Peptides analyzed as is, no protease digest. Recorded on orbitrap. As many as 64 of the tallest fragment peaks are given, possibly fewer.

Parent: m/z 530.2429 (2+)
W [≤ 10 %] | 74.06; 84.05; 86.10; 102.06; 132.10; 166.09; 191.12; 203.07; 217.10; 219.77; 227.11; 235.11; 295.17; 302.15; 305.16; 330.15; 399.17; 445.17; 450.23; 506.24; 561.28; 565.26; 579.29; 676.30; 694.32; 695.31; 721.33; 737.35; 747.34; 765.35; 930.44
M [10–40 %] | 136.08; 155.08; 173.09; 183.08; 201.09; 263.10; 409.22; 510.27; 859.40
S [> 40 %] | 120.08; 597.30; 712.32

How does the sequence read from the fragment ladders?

The precursor sits at m/z 530.2429 with charge 2+, so the neutral mass is 1058.471 Da.

y series, C-terminal end first, starting from the mass of water plus a proton (19.018):
y1 166.09: +147.07 = F
y3 409.22: +243.13 = possibly D + K, or R + S
y4 510.27: +101.05 = T
y5 597.30: +87.03 = S
y6 712.32: +115.02 = D
y7 859.40: +147.08 = F
y8 930.44: +71.04 = A
From: last y ion; to: whole peptide (MH+); difference: 129.04 = E

Result: EAFDST<gap 243.13>F, incomplete where a mass is shown.

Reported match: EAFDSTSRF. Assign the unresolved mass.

Gap 243.13 -> SR (243.133)
Peptide mass: 1058.467 Da (calculated).

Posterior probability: 99%
Labelled peaks: 120.08 imm. F, 712.32 y6, 597.30 y5, 859.40 y7, 173.09 a2, 201.09 b2, 263.10 FD internal, 510.27 y4, 183.08 b2-H2O, 409.22 y3, 694.32 y6-H2O, 102.06 a1, 235.11 FD-CO internal, 330.15 b3-H2O, 203.07 DS internal, 930.44 y8, 84.05 imm. E-H2O, 74.06 imm. T, 305.16 y2-NH3, 166.09 y1, 445.17 b4-H2O, 579.29 y5-H2O